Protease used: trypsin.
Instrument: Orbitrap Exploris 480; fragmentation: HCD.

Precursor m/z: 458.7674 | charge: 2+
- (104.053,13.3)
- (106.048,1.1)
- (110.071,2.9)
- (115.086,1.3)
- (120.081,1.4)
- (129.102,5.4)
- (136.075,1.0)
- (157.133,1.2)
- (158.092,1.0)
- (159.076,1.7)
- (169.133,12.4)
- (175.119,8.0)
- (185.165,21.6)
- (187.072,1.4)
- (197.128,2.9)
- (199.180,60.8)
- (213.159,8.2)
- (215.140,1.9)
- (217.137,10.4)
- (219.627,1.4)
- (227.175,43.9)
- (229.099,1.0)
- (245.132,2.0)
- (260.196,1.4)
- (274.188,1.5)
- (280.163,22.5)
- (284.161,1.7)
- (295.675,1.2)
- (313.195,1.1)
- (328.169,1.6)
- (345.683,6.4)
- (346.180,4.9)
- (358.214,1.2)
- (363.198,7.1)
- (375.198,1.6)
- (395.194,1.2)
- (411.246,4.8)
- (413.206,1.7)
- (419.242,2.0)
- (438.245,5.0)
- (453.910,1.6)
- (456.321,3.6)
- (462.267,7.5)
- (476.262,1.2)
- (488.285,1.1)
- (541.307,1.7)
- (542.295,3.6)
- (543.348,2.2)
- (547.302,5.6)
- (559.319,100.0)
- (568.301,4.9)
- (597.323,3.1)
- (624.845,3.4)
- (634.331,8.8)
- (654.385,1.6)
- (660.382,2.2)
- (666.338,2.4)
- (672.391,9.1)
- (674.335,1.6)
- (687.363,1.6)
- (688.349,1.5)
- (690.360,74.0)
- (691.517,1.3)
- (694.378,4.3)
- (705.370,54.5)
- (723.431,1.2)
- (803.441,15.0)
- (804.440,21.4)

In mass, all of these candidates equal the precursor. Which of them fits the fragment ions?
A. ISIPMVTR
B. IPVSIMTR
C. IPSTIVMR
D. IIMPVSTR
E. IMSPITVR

Answer: D

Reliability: 98%
Annotated peaks: imm. M = 104.053; y1-NH3 = 158.092; int. PV-CO = 169.133; y1 = 175.119; int. PV = 197.128; a2 = 199.180; int. IM-CO = 217.137; b2 = 227.175; int. MP = 229.099; int. IM = 245.132; y5++ = 280.163; int. PVS = 284.161; int. MPV = 328.169; y6++ = 345.683; b3 = 358.214; y3 = 363.198; y4 = 462.267; y5-H2O = 541.307; y5-NH3 = 542.295; y5 = 559.319; y6 = 690.360; y7 = 803.441